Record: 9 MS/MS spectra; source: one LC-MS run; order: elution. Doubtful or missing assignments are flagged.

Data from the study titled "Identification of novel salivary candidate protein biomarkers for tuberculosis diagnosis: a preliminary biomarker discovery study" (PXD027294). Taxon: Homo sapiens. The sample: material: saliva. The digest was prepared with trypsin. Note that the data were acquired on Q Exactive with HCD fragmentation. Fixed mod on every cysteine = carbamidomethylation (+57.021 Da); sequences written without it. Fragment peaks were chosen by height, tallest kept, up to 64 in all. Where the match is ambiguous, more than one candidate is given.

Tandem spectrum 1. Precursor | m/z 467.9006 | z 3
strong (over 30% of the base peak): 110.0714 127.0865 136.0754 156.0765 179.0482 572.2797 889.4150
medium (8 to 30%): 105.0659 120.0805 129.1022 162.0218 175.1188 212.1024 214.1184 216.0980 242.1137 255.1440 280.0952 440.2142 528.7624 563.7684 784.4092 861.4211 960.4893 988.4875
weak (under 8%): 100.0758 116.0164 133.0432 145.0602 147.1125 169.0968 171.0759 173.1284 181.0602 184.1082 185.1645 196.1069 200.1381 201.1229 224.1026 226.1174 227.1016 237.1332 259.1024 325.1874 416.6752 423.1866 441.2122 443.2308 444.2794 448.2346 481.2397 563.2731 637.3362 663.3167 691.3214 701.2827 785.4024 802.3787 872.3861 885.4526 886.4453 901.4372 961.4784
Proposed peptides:
#1 FGSRSLSTADMTK selected as M+1, probability 0.30
Labelled peaks:
m/z 147.1125: y1
m/z 448.2346: b4
m/z 129.1022: y1-H2O
m/z 120.0805: immonium F

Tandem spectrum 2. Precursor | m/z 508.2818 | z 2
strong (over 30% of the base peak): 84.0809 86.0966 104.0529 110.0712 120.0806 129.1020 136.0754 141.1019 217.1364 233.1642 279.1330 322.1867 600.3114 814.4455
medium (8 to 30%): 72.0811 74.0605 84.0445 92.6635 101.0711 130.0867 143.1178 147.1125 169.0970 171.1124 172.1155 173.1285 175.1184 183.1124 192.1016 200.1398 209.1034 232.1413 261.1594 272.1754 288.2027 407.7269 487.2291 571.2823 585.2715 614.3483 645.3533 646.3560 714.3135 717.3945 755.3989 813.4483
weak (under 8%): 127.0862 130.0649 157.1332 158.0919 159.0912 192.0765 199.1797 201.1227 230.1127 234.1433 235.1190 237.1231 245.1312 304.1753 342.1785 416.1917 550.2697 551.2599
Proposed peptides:
#1 FIAIHAESK, probability 0.40
Labelled peaks:
m/z 147.1125: y1
m/z 234.1433: y2
m/z 571.2823: y5
m/z 755.3989: y7
m/z 261.1594: b2
m/z 129.1020: y1-H2O
m/z 130.0867: y1-NH3
m/z 209.1034: y4-NH3(2+)
m/z 233.1642: a2
m/z 322.1867: internal-AIH
m/z 84.0445: immonium E-H2O
m/z 84.0809: immonium K-NH3
m/z 86.0966: immonium L/I
m/z 110.0712: immonium H
m/z 120.0806: immonium F

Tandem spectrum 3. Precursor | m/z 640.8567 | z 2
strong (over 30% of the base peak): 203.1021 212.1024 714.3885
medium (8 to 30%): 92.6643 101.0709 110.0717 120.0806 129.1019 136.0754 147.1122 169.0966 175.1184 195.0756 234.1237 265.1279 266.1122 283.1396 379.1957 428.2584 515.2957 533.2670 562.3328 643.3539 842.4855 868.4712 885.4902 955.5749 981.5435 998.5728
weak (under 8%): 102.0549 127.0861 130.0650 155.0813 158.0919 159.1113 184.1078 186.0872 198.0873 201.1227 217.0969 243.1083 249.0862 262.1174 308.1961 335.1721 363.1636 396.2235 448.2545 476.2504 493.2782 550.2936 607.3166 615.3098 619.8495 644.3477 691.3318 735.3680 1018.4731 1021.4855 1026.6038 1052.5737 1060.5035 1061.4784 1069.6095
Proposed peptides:
#1 NPALK[+43.0058]AQSGPVR, probability 0.90
Formula: C54H93N19O17
Monoisotopic mass: 1279.6997 Da
Intensity explained: 45%
Protein's organism: Homo sapiens
Residues whose order the peaks leave open: N1-P2, G9-V11
Labelled peaks:
m/z 175.1184: y1
m/z 428.2584: y4
m/z 515.2957: y5
m/z 643.3539: y6
m/z 714.3885: y7
m/z 885.4902: y8
m/z 998.5728: y9
m/z 1069.6095: y10
m/z 212.1024: b2
m/z 283.1396: b3
m/z 396.2235: b4
m/z 158.0919: y1-NH3
m/z 981.5435: y9-NH3
m/z 1052.5737: y10-NH3
m/z 195.0756: b2-NH3
m/z 265.1279: b3-H2O
m/z 266.1122: b3-NH3
m/z 379.1957: b4-NH3
m/z 550.2936: b5-NH3
m/z 184.1078: a2
m/z 127.0861: internal-GP-CO
m/z 155.0813: internal-GP
m/z 169.0966: internal-PA
m/z 101.0709: immonium Q

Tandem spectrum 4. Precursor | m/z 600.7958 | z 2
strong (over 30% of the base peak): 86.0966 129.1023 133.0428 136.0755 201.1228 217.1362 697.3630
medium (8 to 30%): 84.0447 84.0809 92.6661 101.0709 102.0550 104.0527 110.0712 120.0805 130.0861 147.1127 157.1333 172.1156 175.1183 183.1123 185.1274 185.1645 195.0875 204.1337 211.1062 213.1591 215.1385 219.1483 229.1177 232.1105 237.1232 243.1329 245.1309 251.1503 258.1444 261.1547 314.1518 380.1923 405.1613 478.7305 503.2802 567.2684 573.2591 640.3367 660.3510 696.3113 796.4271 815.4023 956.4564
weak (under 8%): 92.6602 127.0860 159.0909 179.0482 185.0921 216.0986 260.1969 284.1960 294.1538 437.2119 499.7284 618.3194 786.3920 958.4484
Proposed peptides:
#1 MLCVGHLEGGK, probability 0.99
Formula: C50H85N15O15S2
Monoisotopic mass: 1199.5791 Da
Intensity explained: 51%
Protein's organism: Homo sapiens
Residues whose order the peaks leave open: M1-L2, L7-E8
Labelled peaks:
m/z 147.1127: y1
m/z 204.1337: y2
m/z 261.1547: y3
m/z 503.2802: y5
m/z 640.3367: y6
m/z 697.3630: y7
m/z 796.4271: y8
m/z 956.4564: y9
m/z 478.7305: y9(2+)
m/z 245.1309: b2
m/z 405.1613: b3
m/z 129.1023: y1-H2O
m/z 130.0861: y1-NH3
m/z 217.1362: a2
m/z 294.1538: internal-VGH
m/z 380.1923: internal-HLE
m/z 437.2119: internal-GHLE
m/z 84.0447: immonium E-H2O
m/z 84.0809: immonium K-NH3
m/z 86.0966: immonium L/I
m/z 102.0550: immonium E
m/z 104.0527: immonium M
m/z 110.0712: immonium H
m/z 133.0428: immonium C(cam)

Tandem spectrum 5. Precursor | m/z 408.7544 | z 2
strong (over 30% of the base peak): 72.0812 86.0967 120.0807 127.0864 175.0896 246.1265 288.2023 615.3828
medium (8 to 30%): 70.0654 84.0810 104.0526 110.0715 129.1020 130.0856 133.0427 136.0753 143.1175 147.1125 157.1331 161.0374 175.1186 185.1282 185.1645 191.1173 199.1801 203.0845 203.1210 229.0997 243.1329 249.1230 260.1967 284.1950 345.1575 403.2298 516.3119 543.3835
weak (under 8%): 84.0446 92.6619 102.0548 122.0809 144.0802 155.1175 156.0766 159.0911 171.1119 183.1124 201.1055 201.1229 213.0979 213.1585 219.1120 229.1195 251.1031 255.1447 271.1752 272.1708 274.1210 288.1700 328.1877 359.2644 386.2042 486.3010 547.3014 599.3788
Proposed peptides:
#1 CIALVLK, probability 0.45
Labelled peaks:
m/z 147.1125: y1
m/z 260.1967: y2
m/z 359.2644: y3
m/z 543.3835: y5
m/z 274.1210: b2
m/z 345.1575: b3
m/z 129.1020: y1-H2O
m/z 130.0856: y1-NH3
m/z 133.0427: a1
m/z 246.1265: a2
m/z 284.1950: internal-ALV
m/z 72.0812: immonium V
m/z 84.0810: immonium K-NH3
m/z 86.0967: immonium L/I

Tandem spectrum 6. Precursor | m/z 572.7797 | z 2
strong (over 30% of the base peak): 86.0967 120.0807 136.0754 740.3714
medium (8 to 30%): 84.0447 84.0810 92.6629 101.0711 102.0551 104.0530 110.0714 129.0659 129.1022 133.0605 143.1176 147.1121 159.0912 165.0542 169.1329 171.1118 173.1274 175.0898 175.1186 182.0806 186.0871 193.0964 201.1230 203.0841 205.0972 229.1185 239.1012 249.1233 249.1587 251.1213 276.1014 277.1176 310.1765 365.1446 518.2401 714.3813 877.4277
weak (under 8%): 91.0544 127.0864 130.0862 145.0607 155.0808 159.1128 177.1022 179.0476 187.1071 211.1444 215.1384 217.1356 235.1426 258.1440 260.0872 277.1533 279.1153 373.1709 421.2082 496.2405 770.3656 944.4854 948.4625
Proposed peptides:
#1 IDSGLYLGSGY, probability 0.80
Labelled peaks:
m/z 182.0806: y1
m/z 239.1012: y2
m/z 496.2405: y5
m/z 229.1185: b2
m/z 373.1709: b4
m/z 365.1446: y4-H2O
m/z 201.1230: a2
m/z 258.1440: internal-SGL
m/z 260.0872: internal-DSG
m/z 421.2082: internal-SGLY
m/z 86.0967: immonium L/I
m/z 136.0754: immonium Y

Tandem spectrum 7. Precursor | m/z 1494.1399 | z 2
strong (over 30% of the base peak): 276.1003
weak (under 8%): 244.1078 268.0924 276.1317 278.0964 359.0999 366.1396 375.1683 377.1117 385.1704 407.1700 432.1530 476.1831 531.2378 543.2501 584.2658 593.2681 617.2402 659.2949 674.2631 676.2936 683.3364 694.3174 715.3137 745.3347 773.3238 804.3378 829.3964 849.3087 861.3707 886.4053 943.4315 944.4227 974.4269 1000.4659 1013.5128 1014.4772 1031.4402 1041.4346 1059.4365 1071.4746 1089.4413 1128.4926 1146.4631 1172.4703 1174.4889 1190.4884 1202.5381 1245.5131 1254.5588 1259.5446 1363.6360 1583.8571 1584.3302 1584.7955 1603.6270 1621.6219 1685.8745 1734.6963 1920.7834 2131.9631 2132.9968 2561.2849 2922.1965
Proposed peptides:
#1 DTCVGDSGGPLMCDGVLQGVTSWGYVPC, probability 0.90
Formula: C125H191N33O44S4
Monoisotopic mass: 2986.2606 Da
Intensity explained: 61%
Protein's organism: Homo sapiens
Residues whose order the peaks leave open: D1-C3, G5-G9, P10-L11, C13-V16, Q18-Y25, P27-C28
Labelled peaks:
m/z 276.1003: y2
m/z 375.1683: y3
m/z 377.1117: b3
m/z 476.1831: b4
m/z 849.3087: b9
m/z 1059.4365: b11
m/z 1190.4884: b12
m/z 1621.6219: b16
m/z 1734.6963: b17
m/z 359.0999: b3-H2O
m/z 1041.4346: b11-H2O
m/z 1172.4703: b12-H2O
m/z 1603.6270: b16-H2O
m/z 1031.4402: a11
m/z 244.1078: internal-WG
m/z 407.1700: internal-WGY
m/z 432.1530: internal-CVGD
m/z 617.2402: internal-PLMCD
m/z 674.2631: internal-PLMCDG

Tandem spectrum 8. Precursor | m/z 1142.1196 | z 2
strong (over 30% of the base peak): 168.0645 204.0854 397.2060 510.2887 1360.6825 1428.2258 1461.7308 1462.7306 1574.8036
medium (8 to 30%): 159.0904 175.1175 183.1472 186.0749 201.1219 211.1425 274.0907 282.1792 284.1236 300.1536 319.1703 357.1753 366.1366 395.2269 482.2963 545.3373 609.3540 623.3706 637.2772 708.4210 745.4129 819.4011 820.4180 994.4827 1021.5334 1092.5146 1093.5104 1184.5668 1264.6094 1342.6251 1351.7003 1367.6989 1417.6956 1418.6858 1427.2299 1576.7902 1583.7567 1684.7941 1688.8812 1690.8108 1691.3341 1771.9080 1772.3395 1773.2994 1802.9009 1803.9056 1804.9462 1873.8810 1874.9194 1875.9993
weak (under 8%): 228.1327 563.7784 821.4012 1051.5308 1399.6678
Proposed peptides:
#1 VVPLADIITPNQFEAELLSGR selected as M+1, probability 0.65
Labelled peaks:
m/z 175.1175: y1
m/z 319.1703: y3
m/z 545.3373: y5
m/z 745.4129: y7
m/z 1021.5334: y9
m/z 1360.6825: y12
m/z 1461.7308: y13
m/z 1574.8036: y14
m/z 1802.9009: y16
m/z 708.4210: b7
m/z 282.1792: internal-PLA
m/z 300.1536: internal-LAD
m/z 397.2060: internal-PLAD
m/z 510.2887: internal-PLADI
m/z 623.3706: internal-PLADII
m/z 1462.7306: y13 M+1
m/z 1803.9056: y16 M+1

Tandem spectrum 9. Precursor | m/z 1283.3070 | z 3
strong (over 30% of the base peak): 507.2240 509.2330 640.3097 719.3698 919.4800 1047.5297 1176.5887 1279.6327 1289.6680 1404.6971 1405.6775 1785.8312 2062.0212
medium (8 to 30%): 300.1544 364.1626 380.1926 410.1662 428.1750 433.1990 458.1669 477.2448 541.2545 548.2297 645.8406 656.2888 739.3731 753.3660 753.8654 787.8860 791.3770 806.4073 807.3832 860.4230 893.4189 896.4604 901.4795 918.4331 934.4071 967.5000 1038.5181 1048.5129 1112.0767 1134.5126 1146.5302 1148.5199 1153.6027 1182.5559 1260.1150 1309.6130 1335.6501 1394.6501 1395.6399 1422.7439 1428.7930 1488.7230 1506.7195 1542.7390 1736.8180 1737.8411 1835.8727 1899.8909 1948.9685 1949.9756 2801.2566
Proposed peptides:
#1 HLEEPLSLQELDTSSGVLLPFFDPDTNIVYLCGK selected as M+1, probability 0.85
Formula: C174H268N40O56S
Monoisotopic mass: 3845.9074 Da
Intensity explained: 68%
Protein's organism: Homo sapiens
Residues whose order the peaks leave open: H1-E3, P5-L6, S14-G16, P20-F21, D25-I28, C32-K34
Labelled peaks:
m/z 364.1626: y3
m/z 477.2448: y4
m/z 640.3097: y5
m/z 739.3731: y6
m/z 1182.5559: y10
m/z 1279.6327: y11
m/z 1394.6501: y12
m/z 1785.8312: y15
m/z 893.4189: y15(2+)
m/z 380.1926: b3
m/z 509.2330: b4
m/z 719.3698: b6
m/z 806.4073: b7
m/z 919.4800: b8
m/z 1047.5297: b9
m/z 1176.5887: b10
m/z 1289.6680: b11
m/z 1404.6971: b12
m/z 753.3660: b13(2+)
m/z 1736.8180: b16
m/z 1835.8727: b17
m/z 918.4331: b17(2+)
m/z 1948.9685: b18
m/z 2062.0212: b19
m/z 1153.6027: b21(2+)
m/z 901.4795: b8-H2O
m/z 1488.7230: b13-NH3
m/z 787.8860: b14-H2O(2+)
m/z 860.4230: b16-NH3(2+)
m/z 410.1662: internal-FFD
m/z 428.1750: internal-PDTN
m/z 507.2240: internal-PFFD
m/z 541.2545: internal-PDTNI
m/z 753.8654: b13(2+) M+1
m/z 1949.9756: b18 M+1